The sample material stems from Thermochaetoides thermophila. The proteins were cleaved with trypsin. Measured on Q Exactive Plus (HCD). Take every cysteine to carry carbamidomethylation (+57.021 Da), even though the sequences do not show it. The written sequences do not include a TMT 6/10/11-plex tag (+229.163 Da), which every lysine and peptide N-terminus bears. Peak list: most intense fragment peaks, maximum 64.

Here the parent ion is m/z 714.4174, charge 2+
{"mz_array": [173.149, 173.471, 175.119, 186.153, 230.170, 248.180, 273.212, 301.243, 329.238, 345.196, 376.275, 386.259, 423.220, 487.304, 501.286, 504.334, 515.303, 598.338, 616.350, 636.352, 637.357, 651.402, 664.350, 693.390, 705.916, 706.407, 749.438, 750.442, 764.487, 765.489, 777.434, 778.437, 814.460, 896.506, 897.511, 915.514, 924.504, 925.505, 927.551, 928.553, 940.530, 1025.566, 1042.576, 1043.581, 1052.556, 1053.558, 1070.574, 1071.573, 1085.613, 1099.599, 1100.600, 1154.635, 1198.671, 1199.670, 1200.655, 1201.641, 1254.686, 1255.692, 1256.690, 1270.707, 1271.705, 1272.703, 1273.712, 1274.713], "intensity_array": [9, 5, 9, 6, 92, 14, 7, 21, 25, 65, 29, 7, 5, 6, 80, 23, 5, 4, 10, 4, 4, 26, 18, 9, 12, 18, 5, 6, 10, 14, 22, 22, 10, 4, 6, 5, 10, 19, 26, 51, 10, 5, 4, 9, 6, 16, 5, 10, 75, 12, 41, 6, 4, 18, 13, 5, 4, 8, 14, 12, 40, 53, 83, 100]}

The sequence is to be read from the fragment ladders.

Precursor m/z 714.4174 at 2+ works out to 1426.820 Da neutral mass.

The y series goes from the C-terminus, and its starting value is water plus a proton (19.018):
y1 376.275: +357.257 = K(+229.16)
y2 504.334: +128.059 = Q
y3 651.402: +147.068 = F
y4 764.487: +113.085 = L/I
y5 927.551: +163.064 = Y
y6 1042.576: +115.025 = D
y7 1099.599: +57.023 = G
The gap from the last y ion to the whole peptide (MH+) is 328.23, which corresponds to V with the terminal +229.16

Start at 1.007 (a proton) and follow the b series from the N-terminus:
b1 329.238: +328.231 = V with the terminal +229.16
b2 386.259: +57.021 = G
b3 501.286: +115.027 = D
b4 664.350: +163.064 = Y
b5 777.434: +113.084 = L/I
b6 924.504: +147.070 = F
b7 1052.556: +128.052 = Q
From the last b ion to the whole peptide (MH+, less water): 357.26 = K(+229.16)

Peptide: VGDYLFQK | calculated mass: 1426.823 Da. The ladders do not distinguish L from I.

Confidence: 99%
Fragment assignments: 230.170 whole tag, 301.243 a1+, 329.238 b1+, 376.275 y1+, 386.259 b2+, 487.304 y2-NH3+, 501.286 b3+, 504.334 y2+, 636.352 a4+, 651.402 y3+, 664.350 b4+, 749.438 a5+, 764.487 y4+, 777.434 b5+, 896.506 a6+, 924.504 b6+, 927.551 y5+, 1042.576 y6+, 1052.556 b7+, 1099.599 y7+